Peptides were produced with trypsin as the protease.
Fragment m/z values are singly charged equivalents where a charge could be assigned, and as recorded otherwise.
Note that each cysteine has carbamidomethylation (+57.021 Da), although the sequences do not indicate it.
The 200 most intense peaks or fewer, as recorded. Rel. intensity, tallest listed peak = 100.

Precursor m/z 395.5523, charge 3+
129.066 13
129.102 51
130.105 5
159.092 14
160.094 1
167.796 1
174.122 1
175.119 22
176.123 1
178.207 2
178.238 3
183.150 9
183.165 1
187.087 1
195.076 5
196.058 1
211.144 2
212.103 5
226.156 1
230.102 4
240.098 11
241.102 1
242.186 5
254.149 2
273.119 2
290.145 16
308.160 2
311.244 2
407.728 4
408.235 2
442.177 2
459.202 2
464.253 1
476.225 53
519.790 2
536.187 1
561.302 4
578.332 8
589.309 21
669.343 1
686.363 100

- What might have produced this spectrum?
  EQLKPLWDR 0.99

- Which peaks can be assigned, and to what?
  175.119 y1 +R, 290.145 y2 +D, 476.225 y3 +W, 589.309 y4 +L, 686.363 y5 +P, 407.728 y6²⁺ +K, 273.119 y2-NH3, 459.202 y3-NH3, 230.102 y3-NH3²⁺, 519.790 y8-NH3²⁺, 240.098 b2-H2O, 578.332 b5-H2O, 183.150 PL-CO internal, 211.144 PL internal, 226.156 KP internal, 242.186 LK internal, 159.092 imm W, 160.094 imm W 13C, 176.123 y1 13C, 241.102 b2-H2O 13C

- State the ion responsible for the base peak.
  Peak at m/z 686.363, assigned y5: the last 5 residues (PLWDR), charge 1+.

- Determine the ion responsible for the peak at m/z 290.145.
  It is y2 at m/z 290.145: the last 2 residues (DR), charge 1+.

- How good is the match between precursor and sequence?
  Calculated m/z 395.5523 implies an error of +0.1 ppm.

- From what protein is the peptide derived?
  Programmed cell death 6-interacting protein (LOC118270106, A0A9R0D651, Spodoptera frugiperda), residues 230 to 238 (other genes whose proteins hold it: 2).